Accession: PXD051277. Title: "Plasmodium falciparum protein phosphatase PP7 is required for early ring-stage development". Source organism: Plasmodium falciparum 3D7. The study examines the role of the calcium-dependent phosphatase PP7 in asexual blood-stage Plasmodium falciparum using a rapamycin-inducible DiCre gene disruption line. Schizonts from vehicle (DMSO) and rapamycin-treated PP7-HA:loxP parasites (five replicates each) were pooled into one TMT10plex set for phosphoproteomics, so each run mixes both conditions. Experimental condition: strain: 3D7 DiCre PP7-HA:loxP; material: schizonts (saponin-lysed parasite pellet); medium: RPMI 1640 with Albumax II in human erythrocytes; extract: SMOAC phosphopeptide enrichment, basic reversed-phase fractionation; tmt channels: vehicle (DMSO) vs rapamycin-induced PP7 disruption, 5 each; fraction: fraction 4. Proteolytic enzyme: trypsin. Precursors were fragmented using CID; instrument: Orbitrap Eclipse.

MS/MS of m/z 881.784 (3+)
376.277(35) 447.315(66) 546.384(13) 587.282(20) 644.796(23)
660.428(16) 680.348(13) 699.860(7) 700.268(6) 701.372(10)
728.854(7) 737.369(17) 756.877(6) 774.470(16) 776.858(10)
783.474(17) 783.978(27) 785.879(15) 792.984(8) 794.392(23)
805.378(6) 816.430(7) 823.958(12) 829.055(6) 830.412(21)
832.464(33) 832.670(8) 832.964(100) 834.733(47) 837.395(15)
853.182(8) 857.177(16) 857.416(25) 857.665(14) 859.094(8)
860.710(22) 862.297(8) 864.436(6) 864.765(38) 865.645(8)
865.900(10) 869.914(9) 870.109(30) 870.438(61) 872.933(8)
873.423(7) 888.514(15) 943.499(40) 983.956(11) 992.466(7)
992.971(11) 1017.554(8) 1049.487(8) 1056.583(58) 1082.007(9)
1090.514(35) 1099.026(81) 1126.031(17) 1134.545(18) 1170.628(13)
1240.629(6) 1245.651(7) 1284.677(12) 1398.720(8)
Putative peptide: (+229.16)-EENVEIINNNNNENNNVAK(+229.16) (confident, 99%)
Elemental formula: C103[13C]8H181N31[15N]2O41 | Calculated monoisotopic mass: 2642.3302 Da | Matched intensity: 33% | Backbone bonds with an ion: 14 of 18 | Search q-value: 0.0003 | Protein's organism: Plasmodium falciparum | Observed mass: 2642.330 Da
Labelled peaks: 376.277 -> y1, 447.315 -> y2, 546.384 -> y3, 660.428 -> y4, 680.348 -> y10²⁺, 701.372 -> b4, 728.854 -> y11-NH3²⁺, 737.369 -> y11²⁺, 774.470 -> y5, 785.879 -> y12-NH3²⁺, 794.392 -> y12²⁺, 830.412 -> b5, 888.514 -> y6, 943.499 -> b6, 1017.554 -> y7, 1056.583 -> b7, 1170.628 -> b8, 1245.651 -> y9, 1284.677 -> b9, 1398.720 -> b10